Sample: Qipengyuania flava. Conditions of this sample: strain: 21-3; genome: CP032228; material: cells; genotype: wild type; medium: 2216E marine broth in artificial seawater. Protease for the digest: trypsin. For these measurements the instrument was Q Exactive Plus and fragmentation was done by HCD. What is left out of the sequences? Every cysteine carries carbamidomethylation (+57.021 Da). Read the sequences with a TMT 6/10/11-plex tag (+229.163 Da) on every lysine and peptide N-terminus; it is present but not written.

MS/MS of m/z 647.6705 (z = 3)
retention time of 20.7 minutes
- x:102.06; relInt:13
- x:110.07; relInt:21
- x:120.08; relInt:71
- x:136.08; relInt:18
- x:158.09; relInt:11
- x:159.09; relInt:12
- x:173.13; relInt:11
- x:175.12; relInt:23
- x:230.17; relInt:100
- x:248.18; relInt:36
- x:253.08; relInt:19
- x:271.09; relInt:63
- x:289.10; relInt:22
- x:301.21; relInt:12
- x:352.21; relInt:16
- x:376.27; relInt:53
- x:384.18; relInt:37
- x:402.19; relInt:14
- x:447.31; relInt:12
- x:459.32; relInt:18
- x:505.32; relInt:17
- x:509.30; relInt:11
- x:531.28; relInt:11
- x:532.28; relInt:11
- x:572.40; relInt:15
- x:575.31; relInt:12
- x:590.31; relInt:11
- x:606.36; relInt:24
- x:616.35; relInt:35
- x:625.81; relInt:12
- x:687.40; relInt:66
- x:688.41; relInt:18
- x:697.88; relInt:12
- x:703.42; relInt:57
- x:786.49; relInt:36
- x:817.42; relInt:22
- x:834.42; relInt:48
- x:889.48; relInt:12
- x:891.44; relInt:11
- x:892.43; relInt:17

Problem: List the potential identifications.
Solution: ASLDAM(+15.99)FADAPTEK, 99%

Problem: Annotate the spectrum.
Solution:
imm. E: 102.06
imm. F: 120.08
tag ion: 230.17
b1: 301.21
y4^2+: 352.21
y1: 376.27
y2: 505.32
y3: 606.36
b4: 616.35
y4: 703.42
b6: 834.42
y6: 889.48

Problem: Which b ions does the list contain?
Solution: b1, b4 and b6.

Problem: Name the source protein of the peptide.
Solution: Amidohydrolase (D0Y83_06185, A0A5P6NA95), residues 660 to 673.

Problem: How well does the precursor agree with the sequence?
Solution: Error in ppm: -3.6 (calculated m/z 647.6728).